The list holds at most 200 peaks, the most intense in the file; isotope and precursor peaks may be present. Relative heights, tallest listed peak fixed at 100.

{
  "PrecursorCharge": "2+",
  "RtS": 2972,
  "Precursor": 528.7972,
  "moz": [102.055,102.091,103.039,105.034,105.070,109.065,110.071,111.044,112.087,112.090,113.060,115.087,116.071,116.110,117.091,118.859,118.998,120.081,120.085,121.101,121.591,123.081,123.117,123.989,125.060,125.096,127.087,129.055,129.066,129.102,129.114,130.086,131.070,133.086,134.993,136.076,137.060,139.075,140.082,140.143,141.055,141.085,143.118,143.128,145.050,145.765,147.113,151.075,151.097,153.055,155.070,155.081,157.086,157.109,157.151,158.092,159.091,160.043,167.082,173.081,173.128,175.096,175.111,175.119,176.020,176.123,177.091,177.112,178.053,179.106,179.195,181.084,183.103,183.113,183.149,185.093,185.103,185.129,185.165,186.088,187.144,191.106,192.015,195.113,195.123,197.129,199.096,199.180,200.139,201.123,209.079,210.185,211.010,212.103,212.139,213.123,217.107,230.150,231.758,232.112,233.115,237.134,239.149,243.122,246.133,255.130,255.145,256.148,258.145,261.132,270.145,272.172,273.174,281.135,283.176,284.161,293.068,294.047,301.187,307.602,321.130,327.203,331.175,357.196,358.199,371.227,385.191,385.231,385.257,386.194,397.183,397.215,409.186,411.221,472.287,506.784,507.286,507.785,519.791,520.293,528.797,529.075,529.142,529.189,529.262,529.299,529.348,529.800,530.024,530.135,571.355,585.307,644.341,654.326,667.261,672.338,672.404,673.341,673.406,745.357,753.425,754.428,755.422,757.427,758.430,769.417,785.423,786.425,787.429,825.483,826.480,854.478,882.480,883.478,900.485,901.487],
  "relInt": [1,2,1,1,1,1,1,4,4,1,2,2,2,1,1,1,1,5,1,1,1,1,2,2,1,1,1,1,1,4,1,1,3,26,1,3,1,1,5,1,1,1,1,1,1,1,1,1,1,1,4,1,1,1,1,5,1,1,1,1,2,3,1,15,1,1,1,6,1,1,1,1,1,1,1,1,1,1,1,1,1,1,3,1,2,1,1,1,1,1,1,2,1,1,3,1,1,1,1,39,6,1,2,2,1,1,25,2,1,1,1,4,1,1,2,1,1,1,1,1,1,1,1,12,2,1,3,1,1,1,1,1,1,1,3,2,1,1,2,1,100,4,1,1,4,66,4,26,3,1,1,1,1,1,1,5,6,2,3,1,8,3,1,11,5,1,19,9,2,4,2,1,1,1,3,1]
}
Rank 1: DLAPM(+15.99)KIPR (prob. 0.45)
Ions assigned: 112.087: R-NH3 immonium, 129.114: R immonium, 157.109: y1-H2O, 158.092: y1-NH3, 175.119: y1, 176.123: y1 iso1, 201.123: a2, 255.145: y2-NH3, 256.148: y2-NH3 iso1, 272.172: y2, 273.174: y2 iso1, 385.257: y3, 519.791: prec-H2O^2, 520.293: prec-H2O^2 iso1, 528.797: prec^2, 644.341: a6, 654.326: b6-H2O, 672.338: b6, 673.341: b6 iso1, 757.427: a7, 758.430: a7 iso1, 785.423: b7, 786.425: b7 iso1, 787.429: b7 iso2, 854.478: a8, 882.480: b8, 883.478: b8 iso1

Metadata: Sample origin: Homo sapiens. The study repurposes the cardiac glycoside Lanatoside C (Lac) as an inhibitor of the FOXP3/RUNX1 complex in regulatory T cells. Lac causes proteasomal degradation of RUNX1. To find the E3 ligase responsible, HEK293T cells expressing tagged RUNX1 were treated with MG132 and Lac, and RUNX1 immunoprecipitates (with IgG control) were analysed by IP-MS in three biological replicates. Recorded for this sample: strain: HEK293T expressing RUNX1-Clu-Myc; genotype: overexpression of RUNX1-Clu-Myc; treatment: MG132 then Lanatoside C; dose: MG132 5 µM; time: MG132 1 h, then Lanatoside C 6 h. Proteins were cut into peptides with trypsin. The spectra come from Orbitrap Fusion Lumos, and fragmentation was by HCD.